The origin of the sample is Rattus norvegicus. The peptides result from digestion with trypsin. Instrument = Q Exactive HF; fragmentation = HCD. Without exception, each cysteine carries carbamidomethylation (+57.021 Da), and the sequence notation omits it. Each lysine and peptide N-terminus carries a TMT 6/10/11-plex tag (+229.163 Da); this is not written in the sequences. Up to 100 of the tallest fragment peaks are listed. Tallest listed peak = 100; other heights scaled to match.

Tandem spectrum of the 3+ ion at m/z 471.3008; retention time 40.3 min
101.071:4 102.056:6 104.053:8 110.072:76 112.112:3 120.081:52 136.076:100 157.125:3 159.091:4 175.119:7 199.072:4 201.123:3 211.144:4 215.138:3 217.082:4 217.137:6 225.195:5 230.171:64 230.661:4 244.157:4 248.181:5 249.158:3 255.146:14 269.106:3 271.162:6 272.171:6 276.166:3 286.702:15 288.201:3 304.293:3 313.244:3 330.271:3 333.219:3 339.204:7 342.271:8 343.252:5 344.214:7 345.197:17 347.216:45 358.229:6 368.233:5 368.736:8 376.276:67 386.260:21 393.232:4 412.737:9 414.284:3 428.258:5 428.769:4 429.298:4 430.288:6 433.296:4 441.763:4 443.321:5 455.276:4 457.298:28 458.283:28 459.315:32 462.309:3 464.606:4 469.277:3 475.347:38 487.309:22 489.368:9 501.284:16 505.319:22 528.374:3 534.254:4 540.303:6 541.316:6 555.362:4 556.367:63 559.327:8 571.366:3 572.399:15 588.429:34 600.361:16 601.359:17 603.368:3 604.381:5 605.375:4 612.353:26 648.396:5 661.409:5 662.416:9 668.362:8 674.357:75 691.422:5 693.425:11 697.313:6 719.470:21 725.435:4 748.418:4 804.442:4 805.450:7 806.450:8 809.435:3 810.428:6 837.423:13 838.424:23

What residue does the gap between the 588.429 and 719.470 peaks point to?
The gap equals 131.041 and corresponds to methionine (M), which has a residue mass of 131.040.

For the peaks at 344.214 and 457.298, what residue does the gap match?
Measured gap 113.084 versus residue mass 113.084: a match to leucine or isoleucine (L/I).

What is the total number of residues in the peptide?
Its length is 8 residues.

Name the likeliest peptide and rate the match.
NIVHMLVK (0.99)

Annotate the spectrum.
[(104.05, "immonium M"), (110.07, "immonium H"), (230.17, "cleaved tag"), (344.21, "b1"), (347.22, "b4(2+)"), (376.28, "y1"), (412.74, "b5(2+)"), (428.77, "y5(2+)"), (457.30, "b2"), (469.28, "b6(2+)"), (475.35, "y2"), (528.37, "a3"), (556.37, "b3"), (588.43, "y3"), (693.43, "b4"), (719.47, "y4"), (806.45, "b5-18")]

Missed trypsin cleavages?
No site was missed.

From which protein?
Kinesin-associated protein 3 (Kifap3, A0A0G2K0P1), residues 348 to 355 (other genes whose proteins hold it: 1).

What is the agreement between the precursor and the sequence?
Computed m/z 471.3002, giving +1.3 ppm error.

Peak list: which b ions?
b1, b2, b3, b4, b5 and b6.